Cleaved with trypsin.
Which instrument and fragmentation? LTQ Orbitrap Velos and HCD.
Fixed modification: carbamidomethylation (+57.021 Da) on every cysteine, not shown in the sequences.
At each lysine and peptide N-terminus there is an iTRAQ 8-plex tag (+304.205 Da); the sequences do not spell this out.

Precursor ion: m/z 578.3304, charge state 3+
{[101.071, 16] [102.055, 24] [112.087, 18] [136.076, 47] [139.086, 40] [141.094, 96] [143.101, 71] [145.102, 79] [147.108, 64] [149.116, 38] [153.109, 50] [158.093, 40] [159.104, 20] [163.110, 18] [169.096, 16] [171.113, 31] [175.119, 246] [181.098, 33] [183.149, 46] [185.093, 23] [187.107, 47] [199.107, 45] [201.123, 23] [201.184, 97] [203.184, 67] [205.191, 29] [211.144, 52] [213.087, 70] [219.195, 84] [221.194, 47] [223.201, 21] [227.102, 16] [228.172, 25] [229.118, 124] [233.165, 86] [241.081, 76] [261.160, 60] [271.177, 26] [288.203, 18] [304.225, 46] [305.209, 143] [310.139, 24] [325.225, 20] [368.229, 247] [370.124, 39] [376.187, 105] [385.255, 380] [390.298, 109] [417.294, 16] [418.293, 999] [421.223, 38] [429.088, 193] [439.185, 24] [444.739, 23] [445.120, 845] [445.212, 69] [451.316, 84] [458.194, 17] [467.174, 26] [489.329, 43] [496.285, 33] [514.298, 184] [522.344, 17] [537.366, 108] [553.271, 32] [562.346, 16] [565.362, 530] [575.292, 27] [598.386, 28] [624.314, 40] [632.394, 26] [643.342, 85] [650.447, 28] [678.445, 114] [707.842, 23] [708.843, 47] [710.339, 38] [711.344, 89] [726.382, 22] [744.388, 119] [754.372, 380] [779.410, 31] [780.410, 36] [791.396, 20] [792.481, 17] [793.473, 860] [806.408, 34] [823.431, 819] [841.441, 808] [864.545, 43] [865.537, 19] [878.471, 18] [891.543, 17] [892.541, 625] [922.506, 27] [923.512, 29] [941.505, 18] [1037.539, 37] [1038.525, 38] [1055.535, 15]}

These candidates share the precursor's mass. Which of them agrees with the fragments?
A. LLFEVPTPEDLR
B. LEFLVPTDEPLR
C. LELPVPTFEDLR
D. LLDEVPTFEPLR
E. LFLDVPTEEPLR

Answer: E (LFLDVPTEEPLR). Matched b and y ions: 5 for A, 5 for B, 4 for C, 5 for D and 14 for E.

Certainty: 99%
Assigned peaks: 102.055 [imm E] | 112.087 [imm R-NH3] | 158.093 [y_1-NH3+] | 171.113 [int PT-CO] | 175.119 [y_1+] | 181.098 [int PT-H2O] | 183.149 [int PL-CO] | 199.107 [int PT] | 201.123 [int LD-CO] | 211.144 [int PL] | 227.102 [int EP] | 229.118 [int LD] | 233.165 [int FL-CO] | 261.160 [int FL] | 271.177 [y_2-NH3+] | 288.203 [y_2+] | 305.209 [whole tag] | 368.229 [y_3-NH3+] | 376.187 [int FLD] | 385.255 [y_3+] | 390.298 [a_1+] | 418.293 [b_1+] | 421.223 [y_7++] | 496.285 [y_4-H2O+] | 514.298 [y_4+] | 537.366 [a_2+] | 565.362 [b_2+] | 643.342 [y_5+] | 650.447 [a_3+] | 678.445 [b_3+] | 726.382 [y_6-H2O+] | 744.388 [y_6+] | 793.473 [b_4+] | 823.431 [y_7-H2O+] | 841.441 [y_7+] | 864.545 [a_5+] | 865.537 [a_5+ isotope] | 892.541 [b_5+] | 922.506 [y_8-H2O+] | 923.512 [y_8-H2O+ isotope] | 1037.539 [y_9-H2O+] | 1038.525 [y_9-H2O+ isotope] | 1055.535 [y_9+]